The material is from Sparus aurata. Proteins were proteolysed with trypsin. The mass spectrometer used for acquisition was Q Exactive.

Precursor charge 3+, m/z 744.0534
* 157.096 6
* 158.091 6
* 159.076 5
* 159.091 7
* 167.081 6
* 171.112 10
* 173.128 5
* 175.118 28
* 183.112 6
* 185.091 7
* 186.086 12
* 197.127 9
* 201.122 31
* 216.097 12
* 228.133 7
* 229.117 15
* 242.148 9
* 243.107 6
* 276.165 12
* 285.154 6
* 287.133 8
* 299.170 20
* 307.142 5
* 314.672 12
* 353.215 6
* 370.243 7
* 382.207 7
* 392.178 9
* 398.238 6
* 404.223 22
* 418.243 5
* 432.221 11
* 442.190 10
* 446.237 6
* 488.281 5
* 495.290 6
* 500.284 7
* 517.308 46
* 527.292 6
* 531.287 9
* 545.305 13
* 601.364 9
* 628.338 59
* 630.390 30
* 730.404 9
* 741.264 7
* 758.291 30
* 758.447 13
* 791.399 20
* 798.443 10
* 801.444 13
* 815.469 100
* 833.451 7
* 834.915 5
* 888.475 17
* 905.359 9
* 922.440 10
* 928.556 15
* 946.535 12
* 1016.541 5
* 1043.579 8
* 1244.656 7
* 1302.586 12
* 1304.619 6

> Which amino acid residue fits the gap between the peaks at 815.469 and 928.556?
The gap amounts to 113.087; the matching residue is leucine or isoleucine (L/I) at residue mass 113.084.

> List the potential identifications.
1. VGIGAFPSEQSNDIGQLLQTR, 99%

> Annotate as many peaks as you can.
157.096 is b2, 158.091 is y1-NH3, 167.081 is int. PS-H2O, 171.112 is int. GI, 175.118 is y1, 185.091 is int. PS, 186.086 is int. GQ, 201.122 is int. DI-CO, 216.097 is int. QS, 228.133 is int. GIG, 229.117 is int. DI, 242.148 is int. QL, 276.165 is y2, 299.170 is int. IGQ, 370.243 is a5, 398.238 is b5, 404.223 is y3, 442.190 is int. PSEQ, 500.284 is y4-NH3, 517.308 is y4, 527.292 is b6-H2O, 545.305 is b6, 630.390 is y5, 758.447 is y6, 798.443 is y7-NH3, 815.469 is y7, 834.915 is y15-NH3++, 928.556 is y8, 1043.579 is y9, 1244.656 is y11, 1302.586 is b13

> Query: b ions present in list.
b2, b5, b6 and b13.

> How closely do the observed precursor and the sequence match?
m/z calculated: 744.0536. Resulting error: -0.3 ppm.

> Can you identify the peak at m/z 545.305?
The ion at m/z 545.305 is b6, corresponding to the first 6 residues (VGIGAF), charge 1+.

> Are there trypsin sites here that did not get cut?
Zero.